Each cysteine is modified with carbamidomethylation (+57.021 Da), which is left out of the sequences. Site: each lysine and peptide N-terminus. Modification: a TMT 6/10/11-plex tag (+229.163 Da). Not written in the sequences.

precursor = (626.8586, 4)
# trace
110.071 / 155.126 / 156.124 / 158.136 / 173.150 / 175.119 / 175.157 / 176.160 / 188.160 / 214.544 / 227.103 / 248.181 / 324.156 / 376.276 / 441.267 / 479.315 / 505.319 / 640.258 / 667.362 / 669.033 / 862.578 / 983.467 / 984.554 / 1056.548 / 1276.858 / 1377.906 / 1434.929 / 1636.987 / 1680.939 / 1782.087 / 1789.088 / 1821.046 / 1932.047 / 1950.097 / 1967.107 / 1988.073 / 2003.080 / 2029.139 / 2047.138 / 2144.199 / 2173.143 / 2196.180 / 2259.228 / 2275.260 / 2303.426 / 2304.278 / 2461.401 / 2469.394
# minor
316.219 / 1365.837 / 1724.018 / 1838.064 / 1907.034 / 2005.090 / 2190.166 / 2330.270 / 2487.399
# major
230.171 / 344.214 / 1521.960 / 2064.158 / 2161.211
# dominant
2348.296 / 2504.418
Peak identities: 376.276 y1 | 505.319 y2 | 862.578 y3 | 1276.858 y5 | 1377.906 y6 | 1434.929 y7 | 1521.960 y8 | 1636.987 y9 | 1724.018 y10 | 1838.064 y11 | 1967.107 y12 | 2064.158 y13 | 2161.211 y14 | 344.214 b1 | 441.267 b2 | 667.362 b4 | 983.467 b7 | 1821.046 y11-17 | 2047.138 y13-17 | 2144.199 y14-17 | 316.219 a1 | 2504.418 precursor | 324.156 int(PPE) | 640.258 int(PPENSD) | 230.171 cleaved tag
Putative peptide: NPPENSDSGTGKKEK
P(correct): 99%
Other candidates: none in contention
Chemical formula: C96[13C]16H186N24[15N]4O35; Share of listed intensity explained: 62%; Bond coverage: 13 of 14; Source protein: Eukaryotic translation initiation factor 5 (EIF5, P55010); Residues: 144-158; Species: Homo sapiens; Precursor neutral mass: 2503.405 Da; Order not shown by the fragments: G11-K12

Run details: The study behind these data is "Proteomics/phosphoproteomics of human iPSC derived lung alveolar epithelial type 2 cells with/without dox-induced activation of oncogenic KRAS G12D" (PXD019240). The sample was prepared from Homo sapiens. The sample: strain: iPSC line with NKX2-1 GFP and SFTPC tdTomato reporters; material: iPSC-derived alveolar epithelial type 2 cells; genotype: doxycycline-inducible KRAS G12D in AAVS1; extract: whole proteome; tmt mix: doxycycline vs vehicle. Digestion enzyme: trypsin. Source instrument: Q Exactive HF-X. Where isotope peaks gave a fragment's charge, it was converted to its singly charged m/z.